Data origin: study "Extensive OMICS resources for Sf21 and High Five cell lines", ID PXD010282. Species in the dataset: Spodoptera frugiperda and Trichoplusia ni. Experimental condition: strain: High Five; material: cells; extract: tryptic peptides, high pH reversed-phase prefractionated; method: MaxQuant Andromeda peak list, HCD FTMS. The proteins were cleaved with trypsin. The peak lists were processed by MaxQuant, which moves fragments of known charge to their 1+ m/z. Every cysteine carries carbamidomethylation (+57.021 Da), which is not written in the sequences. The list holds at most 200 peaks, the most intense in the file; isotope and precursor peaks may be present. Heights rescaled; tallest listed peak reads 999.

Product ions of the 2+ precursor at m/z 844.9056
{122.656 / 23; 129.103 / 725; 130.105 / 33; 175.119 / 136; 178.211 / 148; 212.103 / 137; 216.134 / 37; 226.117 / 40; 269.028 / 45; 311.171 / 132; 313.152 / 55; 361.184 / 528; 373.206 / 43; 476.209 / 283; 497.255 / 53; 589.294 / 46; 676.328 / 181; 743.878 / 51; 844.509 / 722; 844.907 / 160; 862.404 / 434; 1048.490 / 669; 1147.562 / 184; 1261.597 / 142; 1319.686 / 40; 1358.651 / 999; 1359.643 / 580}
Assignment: DSKPNVWWSLN[Deamidated]GER
Confidence in the match: 0.99
Theoretical neutral mass: 1687.7954 Da
Mass error: +0.7 ppm
Backbone bonds with an ion: 11 of 13
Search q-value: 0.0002
Protein: Eukaryotic translation initiation factor 3 subunit I (LOC113494477, A0A7E5VK21)
Position in protein: 31-44
Precursor neutral mass: 1687.797 Da
What each peak is: y1 (175.119) | internal PN (212.103) | internal SK (216.134) | internal PNV (311.171) | b3-H2O (313.152) | y3 (361.184) | y4 (476.209) | internal PNVW (497.255) | y5 (589.294) | y6 (676.328) | y12 2+ (743.878) | prec 2+ (844.907) | y7 (862.404) | y8 (1048.490) | y9 (1147.562) | y10 (1261.597) | y11 (1358.651)